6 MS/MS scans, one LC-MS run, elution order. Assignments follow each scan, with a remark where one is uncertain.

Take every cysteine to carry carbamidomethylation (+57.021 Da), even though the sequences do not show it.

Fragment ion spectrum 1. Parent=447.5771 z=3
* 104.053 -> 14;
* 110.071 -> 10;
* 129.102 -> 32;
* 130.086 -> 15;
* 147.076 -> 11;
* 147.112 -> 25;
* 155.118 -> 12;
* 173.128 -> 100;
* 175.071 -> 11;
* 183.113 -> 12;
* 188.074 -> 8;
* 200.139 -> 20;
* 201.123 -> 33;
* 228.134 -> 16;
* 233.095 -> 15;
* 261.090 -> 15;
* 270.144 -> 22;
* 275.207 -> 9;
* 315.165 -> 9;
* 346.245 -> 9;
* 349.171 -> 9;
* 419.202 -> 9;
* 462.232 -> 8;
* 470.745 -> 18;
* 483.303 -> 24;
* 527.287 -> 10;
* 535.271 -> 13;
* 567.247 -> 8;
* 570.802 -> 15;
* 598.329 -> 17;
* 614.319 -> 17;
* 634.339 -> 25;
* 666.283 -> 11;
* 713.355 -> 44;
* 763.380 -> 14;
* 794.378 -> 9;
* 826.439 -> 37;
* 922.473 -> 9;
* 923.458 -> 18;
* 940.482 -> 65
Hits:
1) LSSLNLDDHAKK [99%]
Chemical formula: C57H97N17O20
Bond coverage: 11 of 11
From protein: Small ribosomal subunit protein mS35 (MRPS35, P82673)
Assignments:
* 104.053 -> 14 n/a;
* 110.071 -> 10 imm. H;
* 129.102 -> 32 y1-H2O;
* 130.086 -> 15 y1-NH3;
* 147.076 -> 11 internal-SS-CO;
* 147.112 -> 25 y1;
* 155.118 -> 12 n/a;
* 173.128 -> 100 a2;
* 175.071 -> 11 internal-SS;
* 183.113 -> 12 b2-H2O;
* 188.074 -> 8 n/a;
* 200.139 -> 20 internal-AK;
* 201.123 -> 33 b2;
* 228.134 -> 16 internal-LN;
* 233.095 -> 15 n/a;
* 261.090 -> 15 n/a;
* 270.144 -> 22 b3-H2O;
* 275.207 -> 9 y2;
* 315.165 -> 9 internal-SLN;
* 346.245 -> 9 y3;
* 349.171 -> 9 n/a;
* 419.202 -> 9 n/a;
* 462.232 -> 8 y8-NH3++;
* 470.745 -> 18 y8++;
* 483.303 -> 24 y4;
* 527.287 -> 10 y9++;
* 535.271 -> 13 n/a;
* 567.247 -> 8 n/a;
* 570.802 -> 15 y10++;
* 598.329 -> 17 y5;
* 614.319 -> 17 y11++;
* 634.339 -> 25 n/a;
* 666.283 -> 11 n/a;
* 713.355 -> 44 y6;
* 763.380 -> 14 n/a;
* 794.378 -> 9 n/a;
* 826.439 -> 37 y7;
* 922.473 -> 9 y8-H2O;
* 923.458 -> 18 y8-NH3;
* 940.482 -> 65 y8

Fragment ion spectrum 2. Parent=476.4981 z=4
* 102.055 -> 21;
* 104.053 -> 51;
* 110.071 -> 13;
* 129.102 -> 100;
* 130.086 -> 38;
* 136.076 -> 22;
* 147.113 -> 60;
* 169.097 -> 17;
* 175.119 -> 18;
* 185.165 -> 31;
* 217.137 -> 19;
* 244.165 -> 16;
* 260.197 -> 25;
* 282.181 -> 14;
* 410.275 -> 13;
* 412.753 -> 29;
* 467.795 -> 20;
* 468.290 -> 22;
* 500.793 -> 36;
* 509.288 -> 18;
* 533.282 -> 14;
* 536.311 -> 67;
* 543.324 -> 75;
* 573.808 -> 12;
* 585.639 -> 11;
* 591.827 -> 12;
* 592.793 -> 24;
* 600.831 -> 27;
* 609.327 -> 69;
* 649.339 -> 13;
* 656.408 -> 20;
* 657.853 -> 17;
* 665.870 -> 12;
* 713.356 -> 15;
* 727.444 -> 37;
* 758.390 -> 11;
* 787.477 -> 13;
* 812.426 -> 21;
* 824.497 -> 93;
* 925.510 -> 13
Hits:
1) MKQSNNEANLREEVLK [90%]
Chemical formula: C78H135N25O28S
Bond coverage: 7 of 15
From protein: Programmed cell death 6-interacting protein (PDCD6IP, Q8WUM4)
Assignments:
* 102.055 -> 21 imm. E;
* 104.053 -> 51 imm. M;
* 110.071 -> 13 n/a;
* 129.102 -> 100 y1-H2O;
* 130.086 -> 38 y1-NH3;
* 136.076 -> 22 n/a;
* 147.113 -> 60 y1;
* 169.097 -> 17 n/a;
* 175.119 -> 18 n/a;
* 185.165 -> 31 n/a;
* 217.137 -> 19 n/a;
* 244.165 -> 16 n/a;
* 260.197 -> 25 y2;
* 282.181 -> 14 n/a;
* 410.275 -> 13 n/a;
* 412.753 -> 29 n/a;
* 467.795 -> 20 n/a;
* 468.290 -> 22 n/a;
* 500.793 -> 36 y8++;
* 509.288 -> 18 n/a;
* 533.282 -> 14 n/a;
* 536.311 -> 67 y9++;
* 543.324 -> 75 n/a;
* 573.808 -> 12 n/a;
* 585.639 -> 11 n/a;
* 591.827 -> 12 y10-H2O++;
* 592.793 -> 24 n/a;
* 600.831 -> 27 y10++;
* 609.327 -> 69 n/a;
* 649.339 -> 13 y11-NH3++;
* 656.408 -> 20 n/a;
* 657.853 -> 17 y11++;
* 665.870 -> 12 n/a;
* 713.356 -> 15 n/a;
* 727.444 -> 37 n/a;
* 758.390 -> 11 y13++;
* 787.477 -> 13 n/a;
* 812.426 -> 21 n/a;
* 824.497 -> 93 n/a;
* 925.510 -> 13 n/a

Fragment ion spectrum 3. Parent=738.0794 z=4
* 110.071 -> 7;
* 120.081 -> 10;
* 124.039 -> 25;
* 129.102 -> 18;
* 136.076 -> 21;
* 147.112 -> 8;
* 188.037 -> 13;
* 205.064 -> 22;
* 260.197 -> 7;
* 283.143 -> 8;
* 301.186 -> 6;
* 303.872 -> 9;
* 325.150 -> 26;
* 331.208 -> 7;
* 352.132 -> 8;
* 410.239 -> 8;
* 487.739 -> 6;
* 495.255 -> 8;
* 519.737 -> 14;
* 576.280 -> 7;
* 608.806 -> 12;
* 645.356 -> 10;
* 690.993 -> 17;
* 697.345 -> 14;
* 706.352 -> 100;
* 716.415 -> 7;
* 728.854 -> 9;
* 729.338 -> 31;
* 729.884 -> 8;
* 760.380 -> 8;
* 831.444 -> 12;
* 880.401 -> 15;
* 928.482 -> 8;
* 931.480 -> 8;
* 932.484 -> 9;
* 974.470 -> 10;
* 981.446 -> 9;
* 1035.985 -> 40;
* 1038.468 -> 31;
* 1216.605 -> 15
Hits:
1) GM[Oxidation]FYNSYPQQDGKSDGTETSTNLHQK [60%]
Assignments:
* 110.071 -> 7 imm. H;
* 120.081 -> 10 imm. F;
* 124.039 -> 25 n/a;
* 129.102 -> 18 y1-H2O;
* 136.076 -> 21 imm. Y;
* 147.112 -> 8 y1;
* 188.037 -> 13 n/a;
* 205.064 -> 22 b2;
* 260.197 -> 7 n/a;
* 283.143 -> 8 n/a;
* 301.186 -> 6 n/a;
* 303.872 -> 9 n/a;
* 325.150 -> 26 n/a;
* 331.208 -> 7 n/a;
* 352.132 -> 8 b3;
* 410.239 -> 8 n/a;
* 487.739 -> 6 n/a;
* 495.255 -> 8 n/a;
* 519.737 -> 14 n/a;
* 576.280 -> 7 n/a;
* 608.806 -> 12 n/a;
* 645.356 -> 10 n/a;
* 690.993 -> 17 y19+++;
* 697.345 -> 14 n/a;
* 706.352 -> 100 n/a;
* 716.415 -> 7 n/a;
* 728.854 -> 9 n/a;
* 729.338 -> 31 n/a;
* 729.884 -> 8 n/a;
* 760.380 -> 8 n/a;
* 831.444 -> 12 n/a;
* 880.401 -> 15 n/a;
* 928.482 -> 8 y8;
* 931.480 -> 8 n/a;
* 932.484 -> 9 n/a;
* 974.470 -> 10 n/a;
* 981.446 -> 9 n/a;
* 1035.985 -> 40 y19++;
* 1038.468 -> 31 n/a;
* 1216.605 -> 15 n/a

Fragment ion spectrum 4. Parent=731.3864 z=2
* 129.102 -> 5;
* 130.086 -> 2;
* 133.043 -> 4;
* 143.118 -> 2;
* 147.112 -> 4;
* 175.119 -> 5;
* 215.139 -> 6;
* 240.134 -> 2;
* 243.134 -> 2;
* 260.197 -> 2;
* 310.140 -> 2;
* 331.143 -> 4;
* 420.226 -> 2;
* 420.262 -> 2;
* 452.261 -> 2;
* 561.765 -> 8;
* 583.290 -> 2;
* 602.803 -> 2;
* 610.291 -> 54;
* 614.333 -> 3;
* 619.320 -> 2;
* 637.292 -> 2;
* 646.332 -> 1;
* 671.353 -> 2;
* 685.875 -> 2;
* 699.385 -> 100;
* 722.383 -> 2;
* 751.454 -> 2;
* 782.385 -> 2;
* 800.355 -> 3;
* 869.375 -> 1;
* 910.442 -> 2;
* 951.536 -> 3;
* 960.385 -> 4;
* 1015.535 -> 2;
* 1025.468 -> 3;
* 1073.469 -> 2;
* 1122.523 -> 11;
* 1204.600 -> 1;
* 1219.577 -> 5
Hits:
1) AVCVEAGM[Oxidation]IALRR [90%]
Chemical formula: C60H108N20O18S2
Bond coverage: 4 of 12
From protein: 26S proteasome regulatory subunit 6A (PSMC3, P17980)
Assignments:
* 129.102 -> 5 n/a;
* 130.086 -> 2 n/a;
* 133.043 -> 4 imm. C(cam);
* 143.118 -> 2 a2;
* 147.112 -> 4 n/a;
* 175.119 -> 5 y1;
* 215.139 -> 6 n/a;
* 240.134 -> 2 n/a;
* 243.134 -> 2 n/a;
* 260.197 -> 2 n/a;
* 310.140 -> 2 n/a;
* 331.143 -> 4 b3;
* 420.226 -> 2 n/a;
* 420.262 -> 2 y8-CH4SO++;
* 452.261 -> 2 y8++;
* 561.765 -> 8 n/a;
* 583.290 -> 2 n/a;
* 602.803 -> 2 n/a;
* 610.291 -> 54 n/a;
* 614.333 -> 3 y11-CH4SO++;
* 619.320 -> 2 n/a;
* 637.292 -> 2 n/a;
* 646.332 -> 1 y11++;
* 671.353 -> 2 n/a;
* 685.875 -> 2 n/a;
* 699.385 -> 100 precursor-CH4SO++;
* 722.383 -> 2 precursor-H2O++;
* 751.454 -> 2 n/a;
* 782.385 -> 2 n/a;
* 800.355 -> 3 n/a;
* 869.375 -> 1 n/a;
* 910.442 -> 2 n/a;
* 951.536 -> 3 n/a;
* 960.385 -> 4 n/a;
* 1015.535 -> 2 y9-NH3;
* 1025.468 -> 3 n/a;
* 1073.469 -> 2 n/a;
* 1122.523 -> 11 n/a;
* 1204.600 -> 1 n/a;
* 1219.577 -> 5 n/a
Another precursor seems to contribute: ELPPDQAQYCIK [z=2] - y1 147.112, b2 243.134, y2 260.197, y3 420.226, y4 583.290, y6 782.385, y7 910.442, y8 1025.468, y9 1122.523, y10 1219.577

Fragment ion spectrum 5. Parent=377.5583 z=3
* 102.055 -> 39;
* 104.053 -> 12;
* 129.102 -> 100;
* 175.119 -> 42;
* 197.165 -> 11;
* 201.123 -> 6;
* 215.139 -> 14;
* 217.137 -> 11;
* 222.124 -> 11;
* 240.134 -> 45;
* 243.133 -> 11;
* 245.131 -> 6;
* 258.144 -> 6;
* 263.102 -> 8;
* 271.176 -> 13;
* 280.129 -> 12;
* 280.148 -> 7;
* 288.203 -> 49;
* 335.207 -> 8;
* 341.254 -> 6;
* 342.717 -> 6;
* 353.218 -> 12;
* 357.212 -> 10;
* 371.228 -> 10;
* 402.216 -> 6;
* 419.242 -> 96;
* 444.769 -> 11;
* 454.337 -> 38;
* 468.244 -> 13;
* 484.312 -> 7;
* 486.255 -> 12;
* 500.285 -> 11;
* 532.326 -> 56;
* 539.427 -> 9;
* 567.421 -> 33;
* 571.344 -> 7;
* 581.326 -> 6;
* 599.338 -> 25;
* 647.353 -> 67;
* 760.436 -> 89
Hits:
1) LEKLDIMIR [99%]
Chemical formula: C50H91N13O14S
Bond coverage: 7 of 8
Assignments:
* 102.055 -> 39 imm. E;
* 104.053 -> 12 imm. M;
* 129.102 -> 100 n/a;
* 175.119 -> 42 y1;
* 197.165 -> 11 n/a;
* 201.123 -> 6 n/a;
* 215.139 -> 14 a2;
* 217.137 -> 11 internal-IM-CO;
* 222.124 -> 11 n/a;
* 240.134 -> 45 internal-EK-H2O;
* 243.133 -> 11 b2;
* 245.131 -> 6 internal-IM;
* 258.144 -> 6 internal-EK;
* 263.102 -> 8 n/a;
* 271.176 -> 13 y2-NH3;
* 280.129 -> 12 n/a;
* 280.148 -> 7 n/a;
* 288.203 -> 49 y2;
* 335.207 -> 8 n/a;
* 341.254 -> 6 n/a;
* 342.717 -> 6 n/a;
* 353.218 -> 12 b3-H2O;
* 357.212 -> 10 internal-KLD;
* 371.228 -> 10 b3;
* 402.216 -> 6 y3-NH3;
* 419.242 -> 96 y3;
* 444.769 -> 11 y7++;
* 454.337 -> 38 n/a;
* 468.244 -> 13 n/a;
* 484.312 -> 7 b4;
* 486.255 -> 12 internal-EKLD;
* 500.285 -> 11 y8-H2O++;
* 532.326 -> 56 y4;
* 539.427 -> 9 n/a;
* 567.421 -> 33 n/a;
* 571.344 -> 7 a5;
* 581.326 -> 6 b5-H2O;
* 599.338 -> 25 b5;
* 647.353 -> 67 y5;
* 760.436 -> 89 y6

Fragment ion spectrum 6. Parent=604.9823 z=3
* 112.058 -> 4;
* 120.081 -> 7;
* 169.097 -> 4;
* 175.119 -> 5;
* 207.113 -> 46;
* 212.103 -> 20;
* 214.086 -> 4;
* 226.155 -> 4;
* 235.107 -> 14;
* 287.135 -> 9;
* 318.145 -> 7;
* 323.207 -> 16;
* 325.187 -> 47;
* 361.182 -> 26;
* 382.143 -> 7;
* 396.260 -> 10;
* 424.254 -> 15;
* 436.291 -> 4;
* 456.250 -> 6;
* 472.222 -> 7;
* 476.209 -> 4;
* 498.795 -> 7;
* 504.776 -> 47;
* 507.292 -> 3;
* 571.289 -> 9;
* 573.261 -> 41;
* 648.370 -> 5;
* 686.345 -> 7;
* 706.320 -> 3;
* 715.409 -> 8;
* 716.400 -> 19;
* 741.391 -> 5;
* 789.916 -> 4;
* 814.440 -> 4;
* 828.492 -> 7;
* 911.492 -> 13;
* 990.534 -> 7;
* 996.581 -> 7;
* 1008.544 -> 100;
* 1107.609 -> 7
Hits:
1) SFM[Oxidation]PNLVPPKIPDGER [99%]
Chemical formula: C81H129N21O24S
Bond coverage: 11 of 15
From protein: Troponin T, cardiac muscle (TNNT2, P45379)
Assignments:
* 112.058 -> 4 n/a;
* 120.081 -> 7 imm. F;
* 169.097 -> 4 n/a;
* 175.119 -> 5 y1;
* 207.113 -> 46 a2;
* 212.103 -> 20 internal-PN;
* 214.086 -> 4 n/a;
* 226.155 -> 4 internal-PK;
* 235.107 -> 14 b2;
* 287.135 -> 9 y5++;
* 318.145 -> 7 b3-CH4SO;
* 323.207 -> 16 internal-PPK;
* 325.187 -> 47 internal-PNL;
* 361.182 -> 26 y3;
* 382.143 -> 7 b3;
* 396.260 -> 10 n/a;
* 424.254 -> 15 internal-PNLV;
* 436.291 -> 4 internal-PPKI;
* 456.250 -> 6 y8++;
* 472.222 -> 7 internal-M[Oxidation]PNL;
* 476.209 -> 4 y4;
* 498.795 -> 7 n/a;
* 504.776 -> 47 y9++;
* 507.292 -> 3 n/a;
* 571.289 -> 9 n/a;
* 573.261 -> 41 y5;
* 648.370 -> 5 internal-PPKIPD;
* 686.345 -> 7 y6;
* 706.320 -> 3 b6;
* 715.409 -> 8 n/a;
* 716.400 -> 19 y13++;
* 741.391 -> 5 b7-CH4SO;
* 789.916 -> 4 y14++;
* 814.440 -> 4 y7;
* 828.492 -> 7 n/a;
* 911.492 -> 13 y8;
* 990.534 -> 7 y9-H2O;
* 996.581 -> 7 n/a;
* 1008.544 -> 100 y9;
* 1107.609 -> 7 y10

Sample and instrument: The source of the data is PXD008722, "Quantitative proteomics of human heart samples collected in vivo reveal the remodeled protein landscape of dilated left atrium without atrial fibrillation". Biological source: Homo sapiens. Recorded for this sample: material: right atrium biopsy; clinical group: mitral valve regurgitation; fraction: 9. Proteolysis was carried out with trypsin. Acquisition details: instrument Q Exactive, fragmentation HCD.